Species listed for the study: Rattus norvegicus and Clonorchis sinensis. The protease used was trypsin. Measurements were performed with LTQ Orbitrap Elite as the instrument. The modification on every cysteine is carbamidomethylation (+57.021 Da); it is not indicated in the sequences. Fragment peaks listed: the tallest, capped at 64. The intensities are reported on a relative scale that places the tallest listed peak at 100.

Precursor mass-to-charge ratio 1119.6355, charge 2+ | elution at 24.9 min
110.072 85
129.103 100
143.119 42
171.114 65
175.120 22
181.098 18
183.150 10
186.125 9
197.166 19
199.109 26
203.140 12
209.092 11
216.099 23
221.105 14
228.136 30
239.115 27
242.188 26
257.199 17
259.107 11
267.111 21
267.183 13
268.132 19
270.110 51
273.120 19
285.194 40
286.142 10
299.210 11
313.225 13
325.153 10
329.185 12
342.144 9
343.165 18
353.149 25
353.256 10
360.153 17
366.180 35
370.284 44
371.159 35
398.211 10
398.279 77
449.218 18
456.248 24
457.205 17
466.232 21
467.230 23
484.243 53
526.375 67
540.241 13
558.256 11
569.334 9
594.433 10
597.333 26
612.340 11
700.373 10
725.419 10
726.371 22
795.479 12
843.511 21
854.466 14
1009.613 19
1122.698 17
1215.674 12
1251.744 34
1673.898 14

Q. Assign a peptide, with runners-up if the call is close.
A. KGVLKPGDTLIEPTSGNTGLGLA
ID confidence: 99%
Other candidates: none found

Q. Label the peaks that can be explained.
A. 186.125: b2, 203.140: y2, 228.136: int(GLG), 257.199: a3, 259.107: int(SGN), 267.183: b3-H2O, 268.132: int(PTS-H2O), 270.110: int(PGD), 273.120: int(GNT), 285.194: b3, 286.142: int(PTS), 329.185: int(TGLG), 343.165: int(PTSG), 360.153: int(TSGN), 370.284: a4, 371.159: int(PGDT), 398.279: b4, 457.205: int(PTSGN), 484.243: int(PGDTL), 526.375: b5, 558.256: int(PTSGNT), 725.419: b14++, 795.479: b8, 854.466: b17++, 1009.613: b10, 1122.698: b11, 1251.744: b12